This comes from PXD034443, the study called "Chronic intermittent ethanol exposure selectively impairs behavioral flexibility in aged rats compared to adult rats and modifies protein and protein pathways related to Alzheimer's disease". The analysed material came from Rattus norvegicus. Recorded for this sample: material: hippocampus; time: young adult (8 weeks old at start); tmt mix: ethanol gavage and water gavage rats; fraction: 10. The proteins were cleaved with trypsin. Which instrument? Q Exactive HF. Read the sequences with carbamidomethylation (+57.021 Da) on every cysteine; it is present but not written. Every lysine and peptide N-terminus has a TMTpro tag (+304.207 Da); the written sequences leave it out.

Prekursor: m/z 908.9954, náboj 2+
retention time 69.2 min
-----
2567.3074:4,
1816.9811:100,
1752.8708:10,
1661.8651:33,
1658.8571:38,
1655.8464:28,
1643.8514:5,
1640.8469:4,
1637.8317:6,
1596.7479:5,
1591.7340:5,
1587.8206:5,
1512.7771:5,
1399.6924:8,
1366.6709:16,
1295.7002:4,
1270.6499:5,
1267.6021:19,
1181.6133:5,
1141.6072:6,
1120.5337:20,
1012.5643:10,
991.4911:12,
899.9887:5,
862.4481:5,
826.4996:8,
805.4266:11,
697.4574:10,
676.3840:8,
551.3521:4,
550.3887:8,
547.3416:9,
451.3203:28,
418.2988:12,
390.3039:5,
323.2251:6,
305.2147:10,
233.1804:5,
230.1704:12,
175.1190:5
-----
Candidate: LEEEGEEFVK (prob. 0.99)
Molecular formula: C69[13C]14H131N13[15N]4O27 | Calculated monoisotopic mass: 1815.9751 Da | Mass error: +0.6 ppm | Matched intensity: 63% | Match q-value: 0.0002 | Observed mass: 1815.976 Da
Labelled peaks:
  1816.9811 parent
  451.3203 y1
  1120.5337 b7
  1267.6021 b8
  1366.6709 b9
  418.2988 b1
  991.4911 b6
  805.4266 b4
  1012.5643 y6
  305.2147 cleaved tag
  697.4574 y3
  547.3416 b2
  550.3887 y2
  676.3840 b3
  826.4996 y4
  1399.6924 y9
  1141.6072 y7
  390.3039 a1
  899.9887 parent-H2O^2
  862.4481 b5
  1270.6499 y8